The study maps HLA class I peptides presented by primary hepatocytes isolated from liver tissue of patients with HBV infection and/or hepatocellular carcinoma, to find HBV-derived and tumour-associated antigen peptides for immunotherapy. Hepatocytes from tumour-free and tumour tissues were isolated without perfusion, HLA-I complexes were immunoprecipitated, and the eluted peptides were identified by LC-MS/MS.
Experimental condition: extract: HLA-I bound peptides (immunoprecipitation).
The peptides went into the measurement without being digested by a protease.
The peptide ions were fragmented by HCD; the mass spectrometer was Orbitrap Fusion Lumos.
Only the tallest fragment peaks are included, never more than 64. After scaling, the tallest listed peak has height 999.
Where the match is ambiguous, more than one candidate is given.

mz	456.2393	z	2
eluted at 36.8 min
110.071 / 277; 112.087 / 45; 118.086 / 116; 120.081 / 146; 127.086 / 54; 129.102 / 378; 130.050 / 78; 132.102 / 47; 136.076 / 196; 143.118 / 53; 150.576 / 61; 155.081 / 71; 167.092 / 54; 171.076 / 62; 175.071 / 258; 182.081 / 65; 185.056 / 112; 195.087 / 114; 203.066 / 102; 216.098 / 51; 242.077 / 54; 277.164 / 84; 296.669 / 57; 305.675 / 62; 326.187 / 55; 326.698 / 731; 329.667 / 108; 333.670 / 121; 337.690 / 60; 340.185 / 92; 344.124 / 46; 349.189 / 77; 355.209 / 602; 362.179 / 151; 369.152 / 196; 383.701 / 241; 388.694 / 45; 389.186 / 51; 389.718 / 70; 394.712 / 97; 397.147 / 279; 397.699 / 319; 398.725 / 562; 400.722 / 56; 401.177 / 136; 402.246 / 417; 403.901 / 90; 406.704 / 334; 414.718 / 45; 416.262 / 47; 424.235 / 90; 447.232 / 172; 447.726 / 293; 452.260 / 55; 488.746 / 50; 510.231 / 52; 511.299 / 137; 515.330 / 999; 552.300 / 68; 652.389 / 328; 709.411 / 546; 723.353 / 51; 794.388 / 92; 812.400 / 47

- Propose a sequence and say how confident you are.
  DSGHIRGAV 99%

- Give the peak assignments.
  - y1, 118.086
- y4, 402.246
- y5, 515.330
- y6, 652.389
- y6^2, 326.698
- y7, 709.411
- y7^2, 355.209
- y8^2, 398.725
- b2, 203.066
- b4, 397.147
- b5, 510.231
- b6^2, 333.670
- b7, 723.353
- b7^2, 362.179
- b8, 794.388
- b8^2, 397.699
- y8-18^2, 389.718
- b2-18, 185.056
- b3-18, 242.077
- b8-18^2, 388.694
- b8-17^2, 389.186
- a2, 175.071
- a4, 369.152
- parent-18^2, 447.232
- parent-17^2, 447.726
- internal GH-28, 167.092
- internal GH, 195.087
- Imm-H, 110.071
- Imm-R-17, 112.087

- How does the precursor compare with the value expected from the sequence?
  Theory gives m/z 456.2383; the error is then +2.2 ppm.

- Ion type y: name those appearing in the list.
  y1, y4, y5, y6, y7 and y8.

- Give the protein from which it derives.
  Thiosulfate sulfurtransferase (TST, Q16762), residues 201 to 209.

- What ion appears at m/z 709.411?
  m/z 709.411 represents y7, namely the last 7 residues (GHIRGAV), charge 1+.